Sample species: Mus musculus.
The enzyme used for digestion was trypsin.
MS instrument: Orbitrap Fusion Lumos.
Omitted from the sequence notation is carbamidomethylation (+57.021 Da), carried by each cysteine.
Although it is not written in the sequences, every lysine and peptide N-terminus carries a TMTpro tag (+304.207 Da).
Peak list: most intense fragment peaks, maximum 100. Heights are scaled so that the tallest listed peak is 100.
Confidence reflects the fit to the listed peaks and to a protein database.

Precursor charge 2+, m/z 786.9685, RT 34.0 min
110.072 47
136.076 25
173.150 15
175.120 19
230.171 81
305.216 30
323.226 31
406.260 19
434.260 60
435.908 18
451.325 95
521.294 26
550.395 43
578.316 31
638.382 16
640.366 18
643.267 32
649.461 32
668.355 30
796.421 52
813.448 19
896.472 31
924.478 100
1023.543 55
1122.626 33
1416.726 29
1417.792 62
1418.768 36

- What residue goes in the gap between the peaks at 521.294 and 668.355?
  gap=147.061; residue=phenylalanine (F); residue mass=147.068

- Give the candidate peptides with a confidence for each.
  ESFQQVVK - 0.99

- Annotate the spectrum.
  b(5) (924.478) | y(1) (451.325) | b(1) (434.260) | b(6) (1023.543) | b(4) (796.421) | y(2) (550.395) | b(7) (1122.626) | y(3) (649.461) | b(3) (668.355) | cleaved tag (305.216) | b(2) (521.294) | a(1) (406.260) | a(3) (640.366)

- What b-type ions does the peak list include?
  b1, b2, b3, b4, b5, b6 and b7.